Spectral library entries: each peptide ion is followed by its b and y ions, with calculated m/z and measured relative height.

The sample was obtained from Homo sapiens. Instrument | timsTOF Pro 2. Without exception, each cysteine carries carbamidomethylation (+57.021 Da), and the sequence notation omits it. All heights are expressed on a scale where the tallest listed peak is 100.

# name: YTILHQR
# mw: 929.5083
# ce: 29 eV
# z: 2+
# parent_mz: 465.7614
303.178 <58> y2
440.236 <59> y3
553.320 <100> y4
628.345 <11> b5
666.405 <90> y5
767.452 <63> y6
//

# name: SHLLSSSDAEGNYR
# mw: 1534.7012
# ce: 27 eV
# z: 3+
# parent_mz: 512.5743
225.098 <78> b2
269.653 <33> b5^2+
338.182 <69> y2
414.198 <71> b8^2+
451.266 <26> b4
452.225 <30> y3
509.247 <100> y4
538.298 <30> b5
625.330 <37> b6
638.289 <97> y5
709.326 <71> y6
824.353 <47> y7
827.389 <41> b8
898.427 <72> b9
//

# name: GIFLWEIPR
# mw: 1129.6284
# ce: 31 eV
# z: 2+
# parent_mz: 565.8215
272.172 <97> y2
318.181 <36> b3
385.256 <100> y3
514.298 <67> y4
617.345 <67> b5
700.378 <55> y5
813.462 <84> y6
960.530 <69> y7
//

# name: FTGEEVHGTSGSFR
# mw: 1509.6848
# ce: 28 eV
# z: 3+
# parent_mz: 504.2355
249.123 <93> b2
424.704 <80> y8^2+
474.238 <44> y9^2+
538.760 <65> y10^2+
553.273 <10> y5
603.281 <11> y11^2+
631.792 <61> y12^2+
654.321 <54> y6
682.315 <83> y13^2+
711.342 <100> y7
848.401 <45> y8
947.469 <40> y9
//

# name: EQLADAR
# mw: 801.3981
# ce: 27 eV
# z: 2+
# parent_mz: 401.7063
246.156 <54> y2
258.108 <11> b2
361.183 <23> y3
371.193 <19> b3
432.220 <66> y4
545.304 <100> y5
673.363 <34> y6
//

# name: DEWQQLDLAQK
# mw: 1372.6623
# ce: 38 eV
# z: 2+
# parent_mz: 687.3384
559.215 <57> b4
574.320 <71> y5
687.273 <55> b5
687.404 <69> y6
815.462 <100> y7
//

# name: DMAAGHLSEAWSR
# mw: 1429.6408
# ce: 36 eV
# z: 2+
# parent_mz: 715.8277
247.075 <28> b2
262.151 <49> y2
318.112 <52> b3
446.170 <31> b5
448.230 <47> y3
519.267 <41> y4
583.229 <86> b6
648.310 <25> y5
696.313 <23> b7
735.342 <100> y6
783.345 <22> b8
848.426 <88> y7
912.388 <13> b9
983.425 <43> b10
985.485 <24> y8
1042.506 <43> y9
1113.544 <55> y10
1169.504 <30> b11
1184.581 <13> y11
//

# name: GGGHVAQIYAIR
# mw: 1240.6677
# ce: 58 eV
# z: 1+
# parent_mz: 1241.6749
309.131 <18> b4
359.240 <80> y3
408.199 <57> b5
479.236 <41> b6
522.303 <100> y4
607.295 <71> b7
635.388 <18> y5
720.379 <20> b8
763.446 <43> y6
834.483 <71> y7
883.442 <18> b9
954.479 <45> b10
1067.563 <38> b11
1127.632 <43> y10
//

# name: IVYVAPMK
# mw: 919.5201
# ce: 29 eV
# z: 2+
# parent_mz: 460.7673
375.206 <40> y3
376.223 <35> b3
446.243 <100> y4
475.292 <42> b4
545.312 <16> y5
708.375 <38> y6
//

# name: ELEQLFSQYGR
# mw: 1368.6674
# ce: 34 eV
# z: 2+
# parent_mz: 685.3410
232.140 <8> y2
243.134 <4> b2
372.177 <15> b3
395.204 <30> y3
500.235 <52> b4
523.262 <28> y4
610.294 <100> y5
613.319 <36> b5
757.363 <94> y6
760.388 <15> b6
847.420 <8> b7
870.447 <23> y7
998.505 <8> y8
1127.548 <25> y9
1240.632 <4> y10
//

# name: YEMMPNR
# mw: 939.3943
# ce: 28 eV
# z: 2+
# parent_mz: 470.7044
289.162 <36> y2
293.113 <100> b2
386.215 <62> y3
424.154 <28> b3
517.255 <37> y4
648.296 <97> y5
777.338 <98> y6
//

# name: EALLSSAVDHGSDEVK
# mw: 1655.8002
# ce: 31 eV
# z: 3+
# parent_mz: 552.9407
201.087 <10> b2
246.181 <8> y2
314.171 <16> b3
375.224 <9> y3
386.185 <6> y7^2+
427.255 <1> b4
443.699 <11> y8^2+
490.251 <3> y4
493.233 <11> y9^2+
514.287 <1> b5
528.751 <16> y10^2+
572.267 <29> y11^2+
577.283 <8> y5
584.286 <1> b12^2+
615.784 <100> y12^2+
634.304 <33> y6
641.799 <4> b13^2+
672.326 <70> y13^2+
672.356 <3> b7
728.868 <11> y14^2+
764.386 <4> y15^2+
771.363 <25> y7
886.390 <34> y8
985.458 <8> y9
1056.496 <4> y10
1143.528 <1> y11
1230.560 <4> y12
1343.644 <1> y13
//

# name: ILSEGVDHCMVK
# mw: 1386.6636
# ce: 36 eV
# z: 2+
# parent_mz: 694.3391
500.271 <100> b5
537.252 <41> y4
674.311 <35> y5
888.407 <32> y7
1161.503 <32> y10
//